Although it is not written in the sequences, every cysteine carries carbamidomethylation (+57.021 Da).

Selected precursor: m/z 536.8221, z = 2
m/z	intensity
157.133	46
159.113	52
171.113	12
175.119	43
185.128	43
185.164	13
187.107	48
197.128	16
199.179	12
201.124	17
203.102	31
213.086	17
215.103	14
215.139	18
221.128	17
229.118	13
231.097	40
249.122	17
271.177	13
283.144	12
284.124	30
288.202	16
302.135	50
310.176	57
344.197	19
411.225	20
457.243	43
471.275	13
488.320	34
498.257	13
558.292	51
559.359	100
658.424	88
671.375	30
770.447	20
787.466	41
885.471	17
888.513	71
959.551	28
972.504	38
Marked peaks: {"y1": 175.119, "y2": 288.202, "y4": 488.320, "y5": 559.359, "y6": 658.424, "y7": 787.466, "y8": 888.513, "y9": 959.551, "b2": 185.128, "y2-NH3": 271.177, "y9-H2O^2": 471.275, "a2": 157.133, "internal-VA": 171.113, "internal-SI": 201.124, "internal-TE-CO": 203.102, "internal-TE-H2O": 213.086, "internal-EV": 229.118, "internal-TE": 231.097, "internal-ATE-H2O": 284.124, "internal-ATE": 302.135}
Candidate: LATEVASILR
Confidence in the match: 0.99
Modified residues: none | Molecular formula: C47H85N13O15 | Theoretical neutral mass: 1071.6288 Da | Precursor mass error: +0.8 ppm | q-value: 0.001 | Neutral mass: 1071.630 Da | Order taken from the database: S7-I8

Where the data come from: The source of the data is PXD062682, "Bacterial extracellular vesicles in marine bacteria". Conditions of this sample: organism: marine metagenome; setting: surface seawater, about 6 m depth, South Pacific Ocean. Peptides were produced with trypsin as the protease. MS instrument: Q Exactive HF | fragmentation: HCD.